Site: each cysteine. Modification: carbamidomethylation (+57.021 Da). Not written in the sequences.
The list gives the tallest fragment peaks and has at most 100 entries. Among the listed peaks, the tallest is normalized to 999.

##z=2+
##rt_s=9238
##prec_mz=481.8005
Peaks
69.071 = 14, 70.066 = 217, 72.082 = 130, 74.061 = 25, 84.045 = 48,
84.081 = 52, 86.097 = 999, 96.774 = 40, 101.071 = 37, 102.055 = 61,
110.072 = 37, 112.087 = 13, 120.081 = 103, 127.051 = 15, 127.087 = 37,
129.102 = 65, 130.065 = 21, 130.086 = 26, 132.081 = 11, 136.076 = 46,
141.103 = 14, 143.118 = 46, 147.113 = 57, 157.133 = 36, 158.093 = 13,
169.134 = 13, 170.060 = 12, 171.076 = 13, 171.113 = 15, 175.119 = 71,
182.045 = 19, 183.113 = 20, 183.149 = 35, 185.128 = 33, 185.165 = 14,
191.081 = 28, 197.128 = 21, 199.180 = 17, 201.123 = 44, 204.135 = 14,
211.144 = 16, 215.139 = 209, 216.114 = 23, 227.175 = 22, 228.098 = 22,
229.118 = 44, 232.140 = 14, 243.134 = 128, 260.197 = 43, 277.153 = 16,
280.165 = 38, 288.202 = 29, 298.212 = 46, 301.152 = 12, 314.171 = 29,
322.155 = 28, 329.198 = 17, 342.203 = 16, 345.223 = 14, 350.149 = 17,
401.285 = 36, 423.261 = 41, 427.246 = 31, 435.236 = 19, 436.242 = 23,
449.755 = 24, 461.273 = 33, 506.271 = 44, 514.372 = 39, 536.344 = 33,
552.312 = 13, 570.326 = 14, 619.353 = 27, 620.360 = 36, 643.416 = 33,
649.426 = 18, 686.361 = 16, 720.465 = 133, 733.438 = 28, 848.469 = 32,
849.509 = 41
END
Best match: LEAILYLK, probability 0.50 or IEAILYLK, probability 0.50
Mass alone cannot separate the I and L versions.
Measured neutral mass: 961.586 Da
Identified fragments (top candidate): 84.05 (Imm-E-H2O); 84.08 (Imm-K-NH3); 86.10 (Imm-L/I); 102.06 (Imm-E); 129.10 (y1-H2O); 130.09 (y1-NH3); 136.08 (Imm-Y); 147.11 (y1); 157.13 (internal AI-CO); 185.13 (internal AI); 199.18 (internal IL-CO); 215.14 (a2); 227.18 (internal IL); 243.13 (b2); 260.20 (y2); 277.15 (internal LY); 298.21 (internal AIL); 314.17 (b3); 423.26 (y3); 461.27 (internal AILY); 536.34 (y4); 649.43 (y5); 720.47 (y6); 849.51 (y7)

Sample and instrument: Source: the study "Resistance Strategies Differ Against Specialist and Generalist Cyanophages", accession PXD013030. Experimental condition: organism: Synechococcus; treatment: cyanophage infection. Enzymatic digestion was performed using trypsin. MS instrument: Q Exactive | fragmentation: HCD.